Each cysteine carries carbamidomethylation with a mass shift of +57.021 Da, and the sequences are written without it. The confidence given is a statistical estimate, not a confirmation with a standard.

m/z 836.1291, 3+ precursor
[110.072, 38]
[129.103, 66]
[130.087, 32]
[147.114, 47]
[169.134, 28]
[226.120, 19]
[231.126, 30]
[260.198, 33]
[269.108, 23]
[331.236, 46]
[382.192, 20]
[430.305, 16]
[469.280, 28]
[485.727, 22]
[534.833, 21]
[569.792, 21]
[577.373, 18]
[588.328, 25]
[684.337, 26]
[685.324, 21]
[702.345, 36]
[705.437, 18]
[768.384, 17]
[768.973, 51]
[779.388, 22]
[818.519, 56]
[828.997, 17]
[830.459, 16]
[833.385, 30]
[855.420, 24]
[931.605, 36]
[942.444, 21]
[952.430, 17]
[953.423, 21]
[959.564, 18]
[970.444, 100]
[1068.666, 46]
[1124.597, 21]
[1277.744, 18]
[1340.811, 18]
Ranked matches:
1. DSSGNKIMHPVSGKHILQFVAIK (prob. 0.99)
Protein match: ADP-ribose pyrophosphatase, mitochondrial (NUDT9, Q9BW91)
Measured neutral mass: 2505.365 Da
Fragment assignments: {"y1": 147.114, "y2": 260.198, "y3": 331.236, "y4": 430.305, "y5": 577.373, "y6": 705.437, "y7": 818.519, "y8": 931.605, "y9": 1068.666, "y9^2": 534.833, "y12": 1340.811, "y14^2": 768.973, "y17^2": 959.564, "b7": 702.345, "b8": 833.385, "b9": 970.444, "b9^2": 485.727, "y1-H2O": 129.103, "y1-NH3": 130.087, "b7-H2O": 684.337, "b7-NH3": 685.324, "b9-H2O": 952.430, "b9-NH3": 953.423, "b15-H2O^2": 779.388, "parent-NH3^3": 830.459, "internal MH": 269.108, "internal IMH": 382.192, "internal PVSGK": 469.280, "H immonium": 110.072}

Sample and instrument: The origin of the sample is Homo sapiens. Proteins were cut into peptides with trypsin. Fragmentation used: HCD.